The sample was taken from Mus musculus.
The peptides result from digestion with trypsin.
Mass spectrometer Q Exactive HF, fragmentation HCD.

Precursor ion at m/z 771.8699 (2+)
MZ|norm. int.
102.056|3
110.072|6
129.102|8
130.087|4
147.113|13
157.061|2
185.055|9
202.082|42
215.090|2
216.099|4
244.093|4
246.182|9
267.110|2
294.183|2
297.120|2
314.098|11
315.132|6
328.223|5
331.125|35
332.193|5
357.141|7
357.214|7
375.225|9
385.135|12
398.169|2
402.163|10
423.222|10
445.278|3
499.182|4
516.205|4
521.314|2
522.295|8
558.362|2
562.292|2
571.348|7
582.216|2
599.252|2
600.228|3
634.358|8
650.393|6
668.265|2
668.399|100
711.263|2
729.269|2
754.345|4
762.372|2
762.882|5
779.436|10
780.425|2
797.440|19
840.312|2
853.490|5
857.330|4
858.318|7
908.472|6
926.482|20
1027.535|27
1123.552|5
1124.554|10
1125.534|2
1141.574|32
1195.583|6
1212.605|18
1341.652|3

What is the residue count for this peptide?
14 amino acid residues.

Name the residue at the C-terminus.
Lysine, written K.

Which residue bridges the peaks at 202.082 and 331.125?
The spacing of 129.043 matches glutamate (E), whose residue mass is 129.043.

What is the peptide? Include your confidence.
* SNEANTEEPPVEVK (99%)

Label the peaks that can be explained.
y1 147.113
y2 246.182
y3 375.225
y5 571.348
y6 668.399
y7 797.440
y8 926.482
y9 1027.535
y10 1141.574
y11 1212.605
y12 1341.652
b2 202.082
b3 331.125
b4 402.163
b5 516.205
y1-H2O 129.102
y1-NH3 130.087
y3-H2O 357.214
y6-H2O 650.393
y7-H2O 779.436
y8-H2O 908.472
y10-NH3 1124.554
y11-NH3 1195.583
b2-NH3 185.055
b3-NH3 314.098
b4-NH3 385.135
b5-NH3 499.182
b6-NH3 600.228
b7-NH3 729.269
b8-H2O 857.330
b8-NH3 858.318
NT internal 216.099
NE internal 244.093
PPV internal 294.183
NEA-H2O internal 297.120
NEA internal 315.132
EPPV internal 423.222
PPVEV internal 522.295
imm E 102.056

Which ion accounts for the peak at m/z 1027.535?
That peak, m/z 1027.535, is y9: the last 9 residues (TEEPPVEVK), charge 1+.